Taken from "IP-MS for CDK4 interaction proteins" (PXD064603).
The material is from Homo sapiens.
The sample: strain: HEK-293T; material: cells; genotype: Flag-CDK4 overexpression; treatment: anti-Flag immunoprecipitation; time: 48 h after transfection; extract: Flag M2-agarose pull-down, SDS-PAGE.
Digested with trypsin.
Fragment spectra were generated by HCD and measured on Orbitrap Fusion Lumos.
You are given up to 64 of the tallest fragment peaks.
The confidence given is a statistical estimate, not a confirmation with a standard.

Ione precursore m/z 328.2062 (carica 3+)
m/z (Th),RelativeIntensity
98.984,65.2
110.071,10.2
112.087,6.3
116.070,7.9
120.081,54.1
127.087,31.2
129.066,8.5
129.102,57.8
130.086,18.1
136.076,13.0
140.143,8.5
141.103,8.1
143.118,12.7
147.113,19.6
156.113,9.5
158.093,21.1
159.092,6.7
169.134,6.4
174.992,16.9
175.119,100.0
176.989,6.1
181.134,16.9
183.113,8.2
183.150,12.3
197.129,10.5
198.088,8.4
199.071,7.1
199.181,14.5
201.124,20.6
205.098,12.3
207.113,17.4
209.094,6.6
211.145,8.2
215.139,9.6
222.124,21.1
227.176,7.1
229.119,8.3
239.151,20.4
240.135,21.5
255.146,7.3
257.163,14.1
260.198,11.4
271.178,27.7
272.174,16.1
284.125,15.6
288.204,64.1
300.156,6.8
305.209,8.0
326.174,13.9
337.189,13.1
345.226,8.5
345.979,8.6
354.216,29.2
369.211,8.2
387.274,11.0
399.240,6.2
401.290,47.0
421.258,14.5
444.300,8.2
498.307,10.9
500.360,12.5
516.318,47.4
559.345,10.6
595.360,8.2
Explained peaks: 175.119 y1, 288.204 y2, 120.081 b2-H2O++, 516.318 y4, 401.290 y3, 354.216 b3, 271.178 y2-NH3, 240.135 b2-NH3, 158.093 y1-NH3, 201.124 int LD-CO, 239.151 b2-H2O, 199.181 int LI-CO, 257.163 b2, 326.174 int PLD, 337.189 b3-NH3, 183.150 int PL-CO, 498.307 y4-H2O, 229.119 int LD, 211.145 int PL, 227.176 int LI, 112.087 immonium R-NH3
Assignment: KQPLDLIR - 98%
Modified residues: none; Formula: C44H79N13O12; Mass error: -0.3 ppm; From protein: Anoctamin-6 (ANO6, Q4KMQ2); Organism: Homo sapiens